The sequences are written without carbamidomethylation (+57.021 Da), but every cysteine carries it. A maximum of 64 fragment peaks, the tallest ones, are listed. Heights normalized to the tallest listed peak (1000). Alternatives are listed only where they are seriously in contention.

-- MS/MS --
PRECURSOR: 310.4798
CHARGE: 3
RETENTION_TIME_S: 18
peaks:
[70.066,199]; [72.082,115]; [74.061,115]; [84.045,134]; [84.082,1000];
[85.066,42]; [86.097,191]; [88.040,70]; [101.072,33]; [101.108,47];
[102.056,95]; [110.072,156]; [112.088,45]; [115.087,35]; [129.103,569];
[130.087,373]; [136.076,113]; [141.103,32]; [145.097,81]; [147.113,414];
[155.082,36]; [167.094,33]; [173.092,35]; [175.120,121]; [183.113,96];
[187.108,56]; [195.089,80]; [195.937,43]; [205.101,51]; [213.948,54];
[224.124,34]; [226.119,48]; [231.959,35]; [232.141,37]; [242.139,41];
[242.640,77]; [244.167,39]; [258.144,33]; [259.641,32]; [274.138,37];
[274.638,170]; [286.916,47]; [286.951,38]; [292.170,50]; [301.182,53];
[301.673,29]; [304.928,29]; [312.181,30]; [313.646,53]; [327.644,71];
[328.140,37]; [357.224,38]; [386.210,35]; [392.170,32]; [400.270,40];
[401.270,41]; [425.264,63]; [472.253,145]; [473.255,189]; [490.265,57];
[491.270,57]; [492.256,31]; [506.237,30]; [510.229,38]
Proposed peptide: HRDMNEK, 0.80
Measured neutral mass: 928.418 Da
Assignments:
84.082  immonium K-NH3
129.103  y1-H2O
147.113  y1
130.087  y1-NH3
110.072  immonium H
84.045  immonium E-H2O
74.061  y1++
102.056  immonium E
327.644  b5++
88.040  immonium D
205.101  b3++
101.108  immonium K
112.088  immonium R-NH3
258.144  y2-H2O
392.170  b6++

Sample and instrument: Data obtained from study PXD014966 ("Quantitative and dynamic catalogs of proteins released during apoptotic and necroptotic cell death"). This one is from Homo sapiens. Experimental condition: treatment: vehicle (DMSO); time: 7 h; method: label-free. Digestion protease: trypsin. Acquired with HCD fragmentation.